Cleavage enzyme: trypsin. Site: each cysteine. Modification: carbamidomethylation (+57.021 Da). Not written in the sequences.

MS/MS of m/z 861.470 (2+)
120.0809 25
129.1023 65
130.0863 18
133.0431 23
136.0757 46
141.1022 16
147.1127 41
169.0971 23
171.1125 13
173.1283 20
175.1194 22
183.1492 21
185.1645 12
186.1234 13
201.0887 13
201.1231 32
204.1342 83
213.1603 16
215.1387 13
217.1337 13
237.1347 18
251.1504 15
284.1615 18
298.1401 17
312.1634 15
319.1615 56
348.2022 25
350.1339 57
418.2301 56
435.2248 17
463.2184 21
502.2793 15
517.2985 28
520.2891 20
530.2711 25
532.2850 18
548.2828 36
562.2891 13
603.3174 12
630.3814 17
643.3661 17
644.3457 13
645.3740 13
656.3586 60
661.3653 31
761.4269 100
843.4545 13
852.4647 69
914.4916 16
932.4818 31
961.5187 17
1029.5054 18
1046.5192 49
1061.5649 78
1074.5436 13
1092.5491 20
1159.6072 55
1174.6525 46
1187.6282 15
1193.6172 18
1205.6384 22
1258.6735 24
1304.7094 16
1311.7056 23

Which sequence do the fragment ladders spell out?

For precursor m/z 861.470 and charge 2+: neutral mass 1720.925 Da.

y ladder from the C-terminus, baseline water + proton = 19.018:
y1 147.1127: +128.0949 = K
y2 204.1342: +57.0215 = G
y3 319.1615: +115.0273 = D
y4 418.2301: +99.0686 = V
y5 517.2985: +99.0684 = V
y6 630.3814: +113.0829 = L/I
y7 761.4269: +131.0455 = M
y ion 1061.5649: +300.1380 = a gap that could be H + Y, or N + W
y ion 1174.6525: +113.0876 = L/I
y ion 1311.7056: +137.0531 = H
Taking the last y ion from MH+ leaves 410.23 = residues not identified by this step

b series, N-terminal end first, starting from the mass of a proton (1.007):
b2 201.0887: +200.0814 = a gap that could be A + E
b3 298.1401: +97.0514 = P
b5 548.2828: +250.1427 = a gap that could be H + L/I
b6 661.3653: +113.0825 = L/I
b ion 961.5187: +300.1534 = residues not identified by this step
b ion 1092.5491: +131.0304 = M
b ion 1205.6384: +113.0893 = L/I
b ion 1304.7094: +99.0710 = V

From b 298.1401, y 1311.7056 and the neutral mass: 113.09 = L/I

These singly charged ions give only part of the sequence: [200.0814 Da]PLHL[300.1534 Da]MLVVDGK. I and L are not distinguished.

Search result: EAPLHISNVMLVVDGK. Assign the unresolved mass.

Gap 200.0814 -> EA (200.080)
Gap 300.1534 -> SNV (300.143)
Peptide mass: 1720.918 Da (calculated).

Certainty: high, 99%
Fragment ions: y1-H2O at 129.1023; y1-NH3 at 130.0863; int. AP-CO at 141.1022; y1 at 147.1127; int. AP at 169.0971; int. IS-CO at 173.1283; int. LV-CO at 185.1645; y2-H2O at 186.1234; b2 at 201.0887; int. IS at 201.1231; y2 at 204.1342; int. LV at 213.1603; int. LH at 251.1504; b3 at 298.1401; y3 at 319.1615; int. PLH at 348.2022; y4 at 418.2301; y5 at 517.2985; a5 at 520.2891; b5-H2O at 530.2711; b5 at 548.2828; b11(2+) at 603.3174; y6 at 630.3814; b12-NH3(2+) at 644.3457; y12(2+) at 656.3586; b6 at 661.3653; y7 at 761.4269; y8-NH3 at 843.4545; precursor-H2O(2+) at 852.4647; b9 at 961.5187; y10 at 1061.5649; b10-H2O at 1074.5436; b10 at 1092.5491; y11 at 1174.6525; b11-H2O at 1187.6282; b11 at 1205.6384; b12 at 1304.7094; y12 at 1311.7056